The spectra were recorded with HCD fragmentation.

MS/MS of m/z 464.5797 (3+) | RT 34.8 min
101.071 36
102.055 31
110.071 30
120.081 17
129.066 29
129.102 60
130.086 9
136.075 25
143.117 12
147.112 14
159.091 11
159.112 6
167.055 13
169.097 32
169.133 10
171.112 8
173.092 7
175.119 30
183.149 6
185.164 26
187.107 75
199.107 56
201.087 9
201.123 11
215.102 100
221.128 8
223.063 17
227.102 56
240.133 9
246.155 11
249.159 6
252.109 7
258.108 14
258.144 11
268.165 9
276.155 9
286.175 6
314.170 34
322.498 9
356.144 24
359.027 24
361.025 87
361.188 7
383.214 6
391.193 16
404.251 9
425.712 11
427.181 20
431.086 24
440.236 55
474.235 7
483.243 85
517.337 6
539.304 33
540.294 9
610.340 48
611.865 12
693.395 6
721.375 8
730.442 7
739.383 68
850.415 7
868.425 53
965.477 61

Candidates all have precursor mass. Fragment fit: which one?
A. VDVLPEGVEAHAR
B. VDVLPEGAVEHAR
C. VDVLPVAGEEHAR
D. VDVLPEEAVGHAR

Option D. The number of matched b and y ions is 9 for A, 9 for B, 8 for C and 12 for D.

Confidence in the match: high
Fragment ions: 175.119 is y1; 246.155 is y2; 383.214 is y3; 440.236 is y4; 539.304 is y5; 610.340 is y6; 739.383 is y7; 868.425 is y8; 965.477 is y9; 483.243 is y9++; 215.102 is b2; 314.170 is b3; 721.375 is y7-H2O; 361.188 is y7-H2O++; 850.415 is y8-H2O; 425.712 is y8-H2O++; 474.235 is y9-H2O++; 187.107 is a2; 286.175 is a3; 143.117 is internal AV-CO; 171.112 is internal AV; 173.092 is internal EA-CO; 199.107 is internal PE-CO; 201.087 is internal EA; 227.102 is internal PE; 356.144 is internal PEE; 427.181 is internal PEEA; 102.055 is immonium E; 110.071 is immonium H